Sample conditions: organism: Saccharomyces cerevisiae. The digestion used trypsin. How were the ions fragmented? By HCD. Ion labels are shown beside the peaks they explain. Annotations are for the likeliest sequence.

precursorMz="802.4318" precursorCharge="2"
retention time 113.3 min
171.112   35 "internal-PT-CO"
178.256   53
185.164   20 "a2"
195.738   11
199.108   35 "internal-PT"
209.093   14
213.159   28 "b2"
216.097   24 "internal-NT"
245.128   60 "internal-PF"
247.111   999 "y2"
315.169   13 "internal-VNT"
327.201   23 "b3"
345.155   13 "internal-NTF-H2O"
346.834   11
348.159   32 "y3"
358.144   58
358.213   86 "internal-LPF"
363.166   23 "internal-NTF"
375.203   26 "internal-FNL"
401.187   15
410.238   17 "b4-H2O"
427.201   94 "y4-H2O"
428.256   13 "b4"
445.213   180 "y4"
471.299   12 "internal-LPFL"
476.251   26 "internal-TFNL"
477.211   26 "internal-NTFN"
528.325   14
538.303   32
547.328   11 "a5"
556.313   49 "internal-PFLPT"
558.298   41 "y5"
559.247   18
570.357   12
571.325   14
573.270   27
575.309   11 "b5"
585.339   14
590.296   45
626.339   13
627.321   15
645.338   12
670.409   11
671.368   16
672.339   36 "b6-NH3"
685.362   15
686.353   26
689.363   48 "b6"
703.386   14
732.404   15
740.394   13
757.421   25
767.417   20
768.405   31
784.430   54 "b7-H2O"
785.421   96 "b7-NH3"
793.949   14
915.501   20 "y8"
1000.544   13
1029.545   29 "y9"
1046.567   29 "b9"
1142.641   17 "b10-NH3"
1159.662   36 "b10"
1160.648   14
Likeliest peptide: LVNTFNLPFLPTPM
Confidence in the match: almost certain, 99%
Modifications: none; Chemical formula: C77H118N16O19S; Mass error: +0.7 ppm; Neutral mass: 1602.849 Da; Specificity: one end was not made by the enzyme; Stretches of unproven order: L1-V2, L7-F9, P13-M14